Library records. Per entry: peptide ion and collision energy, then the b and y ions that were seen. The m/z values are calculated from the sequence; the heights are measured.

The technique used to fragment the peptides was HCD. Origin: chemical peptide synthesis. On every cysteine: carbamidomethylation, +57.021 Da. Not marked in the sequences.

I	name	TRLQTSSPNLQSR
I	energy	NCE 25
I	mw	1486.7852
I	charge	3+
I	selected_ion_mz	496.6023
[175.12, 1] y1
[250.15, 1] b4(2+)
[262.15, 6] y2
[300.68, 6] b5(2+)
[344.19, 2] b6(2+)
[357.70, 100] y6(2+)
[387.71, 4] b7(2+)
[390.21, 15] y3
[401.21, 12] y7(2+)
[493.26, 2] b9(2+)
[499.30, 9] b4
[503.29, 17] y4
[600.35, 13] b5
[617.34, 17] y5
[687.38, 14] b6
[714.39, 61] y6
[774.41, 54] b7
[801.42, 14] y7
[888.45, 1] y8
[985.51, 6] b9

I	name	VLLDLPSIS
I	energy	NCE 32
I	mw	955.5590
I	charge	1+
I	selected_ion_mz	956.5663
[213.16, 45] b2
[219.13, 11] y2
[306.17, 5] y3
[326.24, 9] b3
[403.22, 100] y4
[441.27, 86] b4
[516.30, 12] y5
[554.35, 17] b5
[738.44, 11] b7

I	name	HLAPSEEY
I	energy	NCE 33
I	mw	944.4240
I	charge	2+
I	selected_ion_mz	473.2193
[182.08, 100] y1
[251.15, 70] b2
[311.12, 2] y2
[322.19, 59] b3
[419.24, 2] b4
[506.27, 13] b5
[635.31, 33] b6
[764.36, 21] b7

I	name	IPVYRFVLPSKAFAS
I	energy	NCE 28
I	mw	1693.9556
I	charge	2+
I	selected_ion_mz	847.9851
[177.09, 3] y2
[211.14, 9] b2
[310.21, 4] b3
[324.16, 2] y3
[395.19, 2] y4
[438.26, 3] b7(2+)
[473.28, 1] b4
[494.80, 3] b8(2+)
[523.29, 7] y5
[543.33, 4] b9(2+)
[586.84, 2] b10(2+)
[610.32, 2] y6
[629.38, 6] b5
[650.89, 18] b11(2+)
[686.41, 77] b12(2+)
[707.37, 35] y7
[742.92, 1] y13(2+)
[759.95, 44] b13(2+)
[776.45, 3] b6
[791.44, 21] y14(2+)
[795.46, 33] b14(2+)
[820.46, 10] y8
[875.51, 43] b7
[988.60, 100] b8
[1066.59, 1] y10
[1085.65, 2] b9
[1172.68, 11] b10
[1300.78, 9] b11
[1371.81, 5] b12
[1385.76, 2] y12
[1484.83, 2] y13

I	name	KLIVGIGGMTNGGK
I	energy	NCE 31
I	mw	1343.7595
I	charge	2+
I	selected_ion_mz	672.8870
[147.11, 30] y1
[242.19, 23] b2
[355.27, 13] b3
[454.34, 24] b4
[607.29, 4] y6
[608.84, 3] y13(2+)
[624.44, 7] b6
[721.33, 27] y8
[834.41, 7] y9
[891.44, 73] y10
[990.50, 35] y11
[1103.59, 100] y12
[1198.66, 14] b13
[1216.67, 34] y13